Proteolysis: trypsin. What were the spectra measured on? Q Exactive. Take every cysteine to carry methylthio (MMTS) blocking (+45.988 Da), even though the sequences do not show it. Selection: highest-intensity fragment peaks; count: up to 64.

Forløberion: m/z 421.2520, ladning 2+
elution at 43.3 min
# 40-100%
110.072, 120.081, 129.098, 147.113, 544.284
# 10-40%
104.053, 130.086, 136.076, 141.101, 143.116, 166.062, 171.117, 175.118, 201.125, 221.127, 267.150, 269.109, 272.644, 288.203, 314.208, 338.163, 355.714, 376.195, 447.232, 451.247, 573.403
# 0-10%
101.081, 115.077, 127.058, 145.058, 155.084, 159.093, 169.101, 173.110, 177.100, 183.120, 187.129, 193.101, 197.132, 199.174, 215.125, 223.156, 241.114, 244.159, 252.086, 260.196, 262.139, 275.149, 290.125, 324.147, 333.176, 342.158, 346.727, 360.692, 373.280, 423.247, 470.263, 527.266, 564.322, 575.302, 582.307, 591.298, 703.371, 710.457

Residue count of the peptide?
7 residues in total.

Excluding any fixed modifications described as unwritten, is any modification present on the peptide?
Nope.

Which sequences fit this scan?
MHSILIK [95%]

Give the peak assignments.
110.072 imm. H, 147.113 y1, 130.086 y1-NH3, 269.109 b2, 104.053 imm. M, 314.208 int SIL, 573.403 y5, 260.196 y2, 582.307 b5, 241.114 a2, 710.457 y6, 373.280 y3, 346.727 y6-H2O²⁺

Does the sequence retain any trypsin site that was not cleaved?
Missed sites: 0.